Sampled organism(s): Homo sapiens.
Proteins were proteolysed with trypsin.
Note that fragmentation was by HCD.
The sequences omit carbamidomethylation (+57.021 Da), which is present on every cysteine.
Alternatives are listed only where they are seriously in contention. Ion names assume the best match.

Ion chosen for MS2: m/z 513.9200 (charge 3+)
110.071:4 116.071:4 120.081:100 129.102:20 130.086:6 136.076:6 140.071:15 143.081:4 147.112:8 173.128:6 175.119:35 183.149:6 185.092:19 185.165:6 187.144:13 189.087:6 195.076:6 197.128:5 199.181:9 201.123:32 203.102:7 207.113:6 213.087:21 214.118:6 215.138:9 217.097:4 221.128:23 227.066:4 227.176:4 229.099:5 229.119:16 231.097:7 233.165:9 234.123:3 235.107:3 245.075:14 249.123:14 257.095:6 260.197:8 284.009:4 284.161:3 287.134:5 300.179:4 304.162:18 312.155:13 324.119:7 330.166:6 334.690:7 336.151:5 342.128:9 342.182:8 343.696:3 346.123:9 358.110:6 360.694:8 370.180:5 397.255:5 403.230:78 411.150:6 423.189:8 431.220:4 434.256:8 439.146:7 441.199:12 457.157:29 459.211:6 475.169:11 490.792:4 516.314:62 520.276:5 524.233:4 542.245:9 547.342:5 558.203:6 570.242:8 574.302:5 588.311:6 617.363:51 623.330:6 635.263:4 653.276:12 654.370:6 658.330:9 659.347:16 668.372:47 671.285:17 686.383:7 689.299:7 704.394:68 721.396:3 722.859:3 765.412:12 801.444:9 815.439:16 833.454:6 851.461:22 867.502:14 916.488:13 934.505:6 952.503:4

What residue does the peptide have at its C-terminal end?
Arginine (R).

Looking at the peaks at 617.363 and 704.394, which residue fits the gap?
The match is serine (S): gap 87.031, residue mass 87.032.

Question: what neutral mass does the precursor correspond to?
The m/z less the proton mass (1.00728), all multiplied by 3, is 1538.738 Da.

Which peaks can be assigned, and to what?
175.12: y1
304.16: y2
403.23: y3
516.31: y4
617.36: y5
704.39: y6
851.46: y7
952.50: y8
231.10: b2
475.17: b4
689.30: b6
287.13: y2-NH3
300.18: y5-H2O++
686.38: y6-H2O
343.70: y6-H2O++
833.45: y7-H2O
934.51: y8-H2O
213.09: b2-H2O
342.13: b3-H2O
457.16: b4-H2O
570.24: b5-H2O
671.29: b6-H2O
203.10: a2
187.14: int(IT-CO)
189.09: int(ST)
197.13: int(IT-H2O)
201.12: int(DI-CO)
207.11: int(FS-CO)
215.14: int(IT)
217.10: int(FS-H2O)
221.13: int(TF-CO)
227.07: int(ED-H2O)
229.12: int(DI)
235.11: int(FS)
245.08: int(ED)
249.12: int(TF)
312.16: int(DIT-H2O)
330.17: int(DIT)
346.12: int(TED)
459.21: int(TEDI)
120.08: immonium F

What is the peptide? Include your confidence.
ETEDITFSTLVER [0.90]

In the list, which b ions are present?
b2, b4 and b6.

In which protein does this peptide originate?
Glutamine--fructose-6-phosphate aminotransferase [isomerizing] 2 (GFPT2, O94808), residues 161 to 173.